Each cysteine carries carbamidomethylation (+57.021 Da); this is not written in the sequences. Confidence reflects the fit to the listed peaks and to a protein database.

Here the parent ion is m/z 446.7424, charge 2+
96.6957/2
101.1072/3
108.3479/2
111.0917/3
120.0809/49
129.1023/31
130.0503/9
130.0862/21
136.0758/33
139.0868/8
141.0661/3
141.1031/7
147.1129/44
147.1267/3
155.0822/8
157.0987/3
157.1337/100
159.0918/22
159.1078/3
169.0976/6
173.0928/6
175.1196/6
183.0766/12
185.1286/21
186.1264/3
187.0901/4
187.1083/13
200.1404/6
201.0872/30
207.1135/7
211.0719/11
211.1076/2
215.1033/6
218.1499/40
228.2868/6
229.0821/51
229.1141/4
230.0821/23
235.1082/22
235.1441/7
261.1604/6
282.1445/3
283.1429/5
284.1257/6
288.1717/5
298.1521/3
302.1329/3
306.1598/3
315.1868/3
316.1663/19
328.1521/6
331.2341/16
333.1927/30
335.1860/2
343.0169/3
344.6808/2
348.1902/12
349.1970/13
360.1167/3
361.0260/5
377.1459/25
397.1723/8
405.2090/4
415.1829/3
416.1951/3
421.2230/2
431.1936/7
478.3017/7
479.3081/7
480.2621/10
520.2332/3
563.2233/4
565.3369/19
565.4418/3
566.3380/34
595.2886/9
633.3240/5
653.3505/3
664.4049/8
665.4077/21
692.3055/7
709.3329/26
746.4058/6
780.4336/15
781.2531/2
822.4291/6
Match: [Acetyl]-ADVSFLAK (high, 85%); none of these (very low, 15%)
Elemental formula: C41H65N9O13
Error: +0.1 ppm
Share of listed intensity explained: 36%
Neutral mass: 891.470 Da
Order not fixed by the main ion series: A1-D2
Peaks accounted for: [(101.1072, "imm. K"), (120.0809, "imm. F"), (129.1023, "y1-H2O"), (130.0862, "y1-NH3"), (147.1129, "y1"), (200.1404, "y2-H2O"), (201.0872, "a2"), (211.0719, "b2-H2O"), (218.1499, "y2"), (229.0821, "b2"), (284.1257, "DVS-H2O internal"), (302.1329, "DVS internal"), (328.1521, "b3"), (331.2341, "y3"), (348.1902, "SFL internal"), (397.1723, "b4-H2O"), (415.1829, "b4"), (478.3017, "y4"), (565.3369, "y5"), (664.4049, "y6")]

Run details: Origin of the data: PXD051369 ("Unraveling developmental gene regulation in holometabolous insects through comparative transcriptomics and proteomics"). Source species: Bombyx mori. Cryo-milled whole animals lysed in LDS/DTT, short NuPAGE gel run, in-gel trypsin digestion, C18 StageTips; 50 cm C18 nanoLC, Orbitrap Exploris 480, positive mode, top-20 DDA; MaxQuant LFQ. The sample: material: whole animal; time: egg, freshly laid (white); stage: egg. Digested with trypsin. Measured on Orbitrap Exploris 480 (HCD).